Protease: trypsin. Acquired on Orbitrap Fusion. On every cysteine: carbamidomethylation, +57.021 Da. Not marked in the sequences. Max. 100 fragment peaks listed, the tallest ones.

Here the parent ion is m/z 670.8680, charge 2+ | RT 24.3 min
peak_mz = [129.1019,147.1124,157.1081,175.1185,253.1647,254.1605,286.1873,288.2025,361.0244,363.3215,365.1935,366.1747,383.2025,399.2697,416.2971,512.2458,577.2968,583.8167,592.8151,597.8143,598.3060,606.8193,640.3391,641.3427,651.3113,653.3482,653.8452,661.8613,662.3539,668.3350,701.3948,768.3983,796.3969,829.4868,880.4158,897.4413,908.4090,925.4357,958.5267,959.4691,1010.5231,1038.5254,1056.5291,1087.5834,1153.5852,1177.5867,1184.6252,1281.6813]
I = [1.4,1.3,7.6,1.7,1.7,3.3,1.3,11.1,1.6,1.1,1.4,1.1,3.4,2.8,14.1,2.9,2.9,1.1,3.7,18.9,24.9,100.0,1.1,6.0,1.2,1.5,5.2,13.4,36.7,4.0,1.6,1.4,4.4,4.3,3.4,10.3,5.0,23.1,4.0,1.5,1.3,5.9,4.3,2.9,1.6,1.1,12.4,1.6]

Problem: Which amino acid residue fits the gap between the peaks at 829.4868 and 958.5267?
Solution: A gap of 129.0399 fits glutamate (E), residue mass 129.0426.

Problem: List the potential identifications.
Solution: RPEEGVQELRK, 0.99

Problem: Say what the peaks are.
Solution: 662.3539 -> parent-NH3++, 925.4357 -> b8, 597.8143 -> b10++, 416.2971 -> y3, 661.8613 -> parent-H2O++, 1184.6252 -> y10, 897.4413 -> a8, 1038.5254 -> b9, 908.4090 -> b8-NH3, 796.3969 -> b7, 829.4868 -> y7, 668.3350 -> b6, 958.5267 -> y8, 592.8151 -> y10++, 383.2025 -> b3, 254.1605 -> b2, 512.2458 -> b4, 399.2697 -> y3-NH3, 768.3983 -> a7, 129.1019 -> y1-H2O, 365.1935 -> b3-H2O, 286.1873 -> y2-NH3, 1010.5231 -> a9, 147.1124 -> y1, 651.3113 -> b6-NH3, 583.8167 -> y10-H2O++, 640.3391 -> a6, 1177.5867 -> b10-NH3, 366.1747 -> b3-NH3

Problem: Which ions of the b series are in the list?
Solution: b2, b3, b4, b6, b7, b8, b9 and b10.

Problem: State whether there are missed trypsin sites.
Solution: 1 left uncut: after R10.

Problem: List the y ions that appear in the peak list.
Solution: y1, y3, y7, y8 and y10.